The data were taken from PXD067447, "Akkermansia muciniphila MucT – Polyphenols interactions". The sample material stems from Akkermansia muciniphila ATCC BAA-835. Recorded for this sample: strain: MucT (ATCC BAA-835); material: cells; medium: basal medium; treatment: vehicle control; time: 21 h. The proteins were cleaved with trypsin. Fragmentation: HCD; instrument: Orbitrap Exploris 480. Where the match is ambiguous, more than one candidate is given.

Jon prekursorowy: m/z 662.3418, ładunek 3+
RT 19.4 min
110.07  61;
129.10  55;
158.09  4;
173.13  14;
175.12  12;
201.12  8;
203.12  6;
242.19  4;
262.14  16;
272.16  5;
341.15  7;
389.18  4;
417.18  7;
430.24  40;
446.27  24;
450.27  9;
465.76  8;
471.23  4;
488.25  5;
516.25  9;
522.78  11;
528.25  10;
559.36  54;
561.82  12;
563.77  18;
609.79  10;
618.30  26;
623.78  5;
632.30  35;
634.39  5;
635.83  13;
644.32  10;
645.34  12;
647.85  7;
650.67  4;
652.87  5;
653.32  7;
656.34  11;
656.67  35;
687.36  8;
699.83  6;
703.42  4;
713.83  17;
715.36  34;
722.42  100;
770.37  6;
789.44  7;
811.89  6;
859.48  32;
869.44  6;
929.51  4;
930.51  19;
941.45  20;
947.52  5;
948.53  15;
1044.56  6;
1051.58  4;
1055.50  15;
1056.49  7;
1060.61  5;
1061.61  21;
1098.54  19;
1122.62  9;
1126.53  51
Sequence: MVREQAPENAHYITIGR (confidence 99%)
PTMs: none; Chemical formula: C85H137N27O26S; Precursor mass error: +4.4 ppm; Matched intensity: 70%; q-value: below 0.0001; Protein: ATP synthase gamma chain (atpG, B2UNX5); Location: 97-113; Taxon: Akkermansia muciniphila; Measured neutral mass: 1984.004 Da; Order not fixed by the main ion series: M1-Q5, P7-E8, T14-G16
Fragment assignments:
722.42	y6
110.07	H immonium
559.36	y5
1126.53	b10
430.24	y7^2+
656.67	precursor-NH3^3+
632.30	b11^2+
715.36	b6
859.48	y7
446.27	y4
941.45	b8
930.51	y8
1098.54	a10
563.77	b10^2+
713.83	b12^2+
1055.50	b9
635.83	y11^2+
175.12	y1
522.78	y9^2+
656.34	precursor-H2O^3+
644.32	b5
528.25	b9^2+
465.76	y8^2+
687.36	a6
341.15	internal PEN
869.44	y15-NH3^2+
203.12	a2
811.89	b14-H2O^2+
1044.56	y9
770.37	b13^2+
272.16	internal TIG
623.78	b11-NH3^2+
471.23	b8^2+
158.09	y1-NH3